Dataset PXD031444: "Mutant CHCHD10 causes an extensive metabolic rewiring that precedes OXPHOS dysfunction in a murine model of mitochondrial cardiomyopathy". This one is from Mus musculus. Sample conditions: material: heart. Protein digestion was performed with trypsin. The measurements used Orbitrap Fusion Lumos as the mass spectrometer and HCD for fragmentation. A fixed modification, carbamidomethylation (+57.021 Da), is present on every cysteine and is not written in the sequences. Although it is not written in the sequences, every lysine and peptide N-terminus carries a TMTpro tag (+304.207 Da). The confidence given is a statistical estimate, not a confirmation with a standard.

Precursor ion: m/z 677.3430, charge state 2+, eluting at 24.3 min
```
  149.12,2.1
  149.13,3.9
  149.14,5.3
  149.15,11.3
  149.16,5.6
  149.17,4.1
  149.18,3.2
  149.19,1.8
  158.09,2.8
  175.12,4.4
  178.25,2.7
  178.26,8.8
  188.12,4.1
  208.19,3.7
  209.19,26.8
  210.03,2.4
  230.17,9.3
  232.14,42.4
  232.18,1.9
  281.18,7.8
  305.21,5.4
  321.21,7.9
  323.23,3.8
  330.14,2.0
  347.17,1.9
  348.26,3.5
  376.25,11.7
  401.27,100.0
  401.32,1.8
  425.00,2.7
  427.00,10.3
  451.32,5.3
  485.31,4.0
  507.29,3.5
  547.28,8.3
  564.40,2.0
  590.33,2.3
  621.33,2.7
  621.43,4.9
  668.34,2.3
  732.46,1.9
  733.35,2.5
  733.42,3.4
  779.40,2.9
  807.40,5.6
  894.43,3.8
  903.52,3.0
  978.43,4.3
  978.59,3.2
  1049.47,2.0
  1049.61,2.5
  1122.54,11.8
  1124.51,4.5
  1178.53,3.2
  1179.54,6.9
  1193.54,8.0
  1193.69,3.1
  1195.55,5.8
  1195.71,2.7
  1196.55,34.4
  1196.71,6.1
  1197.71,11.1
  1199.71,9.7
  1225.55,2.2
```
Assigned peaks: y1-NH3 158.09, y1 175.12, y2 232.14, cleaved tag 305.21, y3-NH3 330.14, y3 347.17, a1 348.26, b1 376.25, b2 507.29, y5 547.28, b3 621.33, parent-H2O++ 668.34, y7 733.35, a5 779.40, b5 807.40, b6 894.43, y9 978.43, b8 1122.54
Sequence: AMNGESLDGR
Probability: 99%
PTMs: only the fixed ones
Formula: C48[13C]7H93N15[15N]2O20S
Taxon: Mus musculus
Likely interfering peptide: ATQQGLK, charge 2, m/z 677.42; its peaks: y1 451.32, y2 564.40, y3 621.43, b4 733.42, b6 903.52, y6 978.59